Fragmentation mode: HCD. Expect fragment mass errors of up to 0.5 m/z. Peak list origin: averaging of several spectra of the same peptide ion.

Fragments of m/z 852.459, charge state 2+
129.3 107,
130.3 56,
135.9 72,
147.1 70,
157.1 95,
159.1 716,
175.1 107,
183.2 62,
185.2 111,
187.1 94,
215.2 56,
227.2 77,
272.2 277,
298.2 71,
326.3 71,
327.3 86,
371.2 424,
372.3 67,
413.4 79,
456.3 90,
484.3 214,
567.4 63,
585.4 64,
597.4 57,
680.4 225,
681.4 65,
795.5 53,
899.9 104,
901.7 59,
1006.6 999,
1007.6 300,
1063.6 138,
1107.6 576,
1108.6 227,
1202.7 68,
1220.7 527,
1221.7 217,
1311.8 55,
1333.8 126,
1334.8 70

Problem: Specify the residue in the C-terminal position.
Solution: R = arginine.

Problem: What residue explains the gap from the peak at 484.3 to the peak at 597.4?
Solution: Difference 113.1, in line with leucine or isoleucine (L/I) (residue mass 113.1).

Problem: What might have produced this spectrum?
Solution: AIWILTPNDTVAFSR
Confidence: 0.99
Alternatives: nothing close

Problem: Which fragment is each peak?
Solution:
157.1: y1-H2O or a2
159.1: imm(W)
175.1: y1
185.2: b2
371.2: b3
372.3: b3 M+1
456.3: a4
484.3: b4
597.4: b5
680.4: y6 or b6-H2O
1006.6: y9
1007.6: y9 M+1
1107.6: y10
1202.7: y11-H2O
1220.7: y11
1221.7: y11 M+1
1333.8: y12
1334.8: y12 M+1